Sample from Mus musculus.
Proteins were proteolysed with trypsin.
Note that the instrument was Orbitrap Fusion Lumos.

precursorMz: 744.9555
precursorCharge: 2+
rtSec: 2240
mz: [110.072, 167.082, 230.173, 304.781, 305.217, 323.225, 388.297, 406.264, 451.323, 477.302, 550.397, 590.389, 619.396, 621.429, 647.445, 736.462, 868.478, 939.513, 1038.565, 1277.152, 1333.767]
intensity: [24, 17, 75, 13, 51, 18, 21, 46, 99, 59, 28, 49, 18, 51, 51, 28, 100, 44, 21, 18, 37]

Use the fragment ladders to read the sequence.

Precursor at m/z 744.9555 and 2+, hence neutral mass 1487.896 Da.

y ladder as read from the C-terminus, with water plus a proton (19.018) as the base:
y1 451.323: +432.305 = K(+304.21)
y2 550.397: +99.074 = V
y3 621.429: +71.032 = A
y4 736.462: +115.033 = D
Intact peptide (MH+) less the final y ion: 752.44 = an unresolved gap

Take a proton (1.007) as the start and read the b series from the N-terminus:
b1 406.264: +405.257 = T with the terminal +304.21
b2 477.302: +71.038 = A
b3 590.389: +113.087 = L/I
b5 868.478: +278.089 = possibly D + Y, or F + M, or M + M(+15.99)
b6 939.513: +71.035 = A
Interval from the last b ion to the full peptide (MH+ less H2O): 531.38 = possibly K(+304.21) + V

The complement of y 736.462 lies 163.06 from b 590.389: Y

The matching peptide is (+304.21)-TALYDAVK(+304.21); 1487.884 Da is its calculated mass. Caveat: nothing in these steps tells L from I.

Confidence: near certain
Fragment assignments:
  305.217 tag ion
  406.264 b1
  451.323 y1
  477.302 b2
  550.397 y2
  590.389 b3
  621.429 y3
  736.462 y4
  868.478 b5
  939.513 b6